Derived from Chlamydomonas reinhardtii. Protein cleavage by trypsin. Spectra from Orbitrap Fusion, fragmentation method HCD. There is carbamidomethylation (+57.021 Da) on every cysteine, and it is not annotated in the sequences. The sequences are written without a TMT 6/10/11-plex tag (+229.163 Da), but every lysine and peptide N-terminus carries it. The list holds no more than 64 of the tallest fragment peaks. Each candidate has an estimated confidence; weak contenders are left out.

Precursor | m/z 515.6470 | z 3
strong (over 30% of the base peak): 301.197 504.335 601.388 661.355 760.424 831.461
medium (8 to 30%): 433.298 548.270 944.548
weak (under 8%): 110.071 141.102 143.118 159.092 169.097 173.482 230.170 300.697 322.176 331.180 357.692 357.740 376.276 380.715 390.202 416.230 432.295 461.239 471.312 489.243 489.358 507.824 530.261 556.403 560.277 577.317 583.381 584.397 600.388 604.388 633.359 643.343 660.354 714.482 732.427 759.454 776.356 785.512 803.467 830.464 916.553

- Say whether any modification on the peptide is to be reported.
  No, there is none to report.

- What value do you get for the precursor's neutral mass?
  1543.919 Da, from (m/z − 1.00728) × 3.

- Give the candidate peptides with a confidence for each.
  - CASLVALPAGK [99%]

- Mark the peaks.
  601.39 (y4), 831.46 (b6), 661.36 (b4), 760.42 (b5), 301.20 (y4++), 504.34 (y3), 433.30 (y2), 944.55 (b7), 548.27 (b3), 141.10 (internal-PA-CO), 376.28 (y1), 169.10 (internal-PA), 230.17 (whole tag), 530.26 (b3-H2O), 633.36 (a4), 643.34 (b4-H2O), 461.24 (b2), 785.51 (y6), 916.55 (a7), 390.20 (b1), 803.47 (a6), 732.43 (a5), 357.74 (y5++), 583.38 (y4-H2O)

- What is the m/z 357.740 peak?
  The peak at m/z 357.740 is assigned to y5++, which represents the last 5 residues (LPAGK), charge 2+.